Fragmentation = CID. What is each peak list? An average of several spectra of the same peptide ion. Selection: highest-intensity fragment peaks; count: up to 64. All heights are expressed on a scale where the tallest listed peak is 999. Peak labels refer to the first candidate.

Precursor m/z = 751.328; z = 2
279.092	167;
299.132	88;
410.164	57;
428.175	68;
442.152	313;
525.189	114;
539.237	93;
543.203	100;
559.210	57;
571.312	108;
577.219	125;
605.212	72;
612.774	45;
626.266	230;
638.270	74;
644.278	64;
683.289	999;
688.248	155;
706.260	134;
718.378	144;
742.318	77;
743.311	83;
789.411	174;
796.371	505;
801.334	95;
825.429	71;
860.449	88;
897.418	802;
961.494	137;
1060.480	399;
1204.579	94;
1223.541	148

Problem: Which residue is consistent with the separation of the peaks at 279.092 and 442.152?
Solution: The gap is 163.060, which matches tyrosine (Y), residue mass 163.063.

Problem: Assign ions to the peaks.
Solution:
| m/z | ion |
|---|---|
| 539.24 | y5 |
| 626.27 | y6 |
| 683.29 | y7 |
| 796.37 | y8 |
| 897.42 | y9 |
| 1060.48 | y10 |
| 1223.54 | y11 |
| 279.09 | b2 |
| 442.15 | b3 |
| 605.21 | b4 |
| 706.26 | b5 |
| 688.25 | b5-H2O |
| 801.33 | b6-H2O |
| 577.22 | a4 |
| 742.32 | p-H2O 2+ |
| 410.16 | int. YYT-H2O |
| 428.18 | int. YYT |
| 543.20 | int. DYYT |

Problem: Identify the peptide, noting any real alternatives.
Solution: YDYYTIGSYDGGK [very strong]

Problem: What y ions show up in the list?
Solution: y5, y6, y7, y8, y9, y10 and y11.

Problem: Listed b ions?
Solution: b2, b3, b4 and b5.

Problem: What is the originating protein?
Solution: Beta-fructofuranosidase, cell wall isozyme (P49174), residues 285 to 297.

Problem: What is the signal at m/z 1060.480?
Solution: The signal at m/z 1060.480 is annotated y10: the last 10 residues (YTIGSYDGGK), charge 1+.